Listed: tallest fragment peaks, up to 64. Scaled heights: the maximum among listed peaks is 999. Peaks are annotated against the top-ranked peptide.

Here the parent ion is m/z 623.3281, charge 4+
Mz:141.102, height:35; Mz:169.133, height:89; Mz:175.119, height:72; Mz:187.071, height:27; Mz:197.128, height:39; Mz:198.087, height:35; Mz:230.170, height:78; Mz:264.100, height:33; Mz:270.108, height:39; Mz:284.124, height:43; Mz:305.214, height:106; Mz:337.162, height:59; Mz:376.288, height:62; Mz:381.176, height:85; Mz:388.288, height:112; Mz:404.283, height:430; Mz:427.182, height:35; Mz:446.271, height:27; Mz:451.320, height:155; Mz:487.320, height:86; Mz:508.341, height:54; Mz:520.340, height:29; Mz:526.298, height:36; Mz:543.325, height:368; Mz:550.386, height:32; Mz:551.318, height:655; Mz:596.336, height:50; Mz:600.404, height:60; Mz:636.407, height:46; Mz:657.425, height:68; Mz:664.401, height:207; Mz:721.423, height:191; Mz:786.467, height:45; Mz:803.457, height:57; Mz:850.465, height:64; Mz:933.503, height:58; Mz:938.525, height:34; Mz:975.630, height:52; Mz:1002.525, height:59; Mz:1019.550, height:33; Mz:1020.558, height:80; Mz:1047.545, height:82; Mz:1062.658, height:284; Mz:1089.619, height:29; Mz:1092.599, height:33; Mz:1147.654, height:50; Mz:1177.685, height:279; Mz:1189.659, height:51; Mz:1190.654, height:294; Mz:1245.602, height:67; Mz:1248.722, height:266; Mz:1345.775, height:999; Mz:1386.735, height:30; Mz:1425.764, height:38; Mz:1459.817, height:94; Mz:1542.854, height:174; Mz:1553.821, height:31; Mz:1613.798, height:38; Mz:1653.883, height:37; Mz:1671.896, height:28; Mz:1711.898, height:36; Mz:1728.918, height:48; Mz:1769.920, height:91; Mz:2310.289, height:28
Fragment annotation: y1 at 175.12; y4 at 446.27; y5 at 543.33; y6 at 975.63; y7 at 1062.66; y8 at 1177.69; y9 at 1248.72; y10 at 1345.78; y11 at 1459.82; b1 at 404.28; b2 at 551.32; b3 at 664.40; b4 at 721.42; b5 at 850.47; y5-NH3 at 526.30; y12-H3PO4 at 1542.85; y13-H3PO4 at 1671.90; y14-H3PO4 at 1728.92; b2-CH4SO at 487.32; b3-CH4SO at 600.40; b4-CH4SO at 657.43; b5-CH4SO at 786.47; b6-H3PO4 at 933.50; b7-H3PO4 at 1047.55; a1 at 376.29; a3 at 636.41; int GE at 187.07; int PAD at 284.12; int SK[+304.2071] at 520.34; int PADSK[+304.2071] at 803.46; intact tag at 305.21
Top hit: [+304.2071]-VM[+15.9949]LGET[+79.9663]NPADSK[+304.2071]PGTIR, probability 0.99
Monoisotopic mass: 2489.2846 Da
Share of listed intensity explained: 72%
Cleavages seen: 14 of 16
Residues the ladder does not order: G14-I16

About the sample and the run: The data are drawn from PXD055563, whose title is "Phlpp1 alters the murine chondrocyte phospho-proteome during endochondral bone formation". The sample comes from Mus musculus. The protein sample was treated with trypsin for digestion. Run on Orbitrap Fusion Lumos.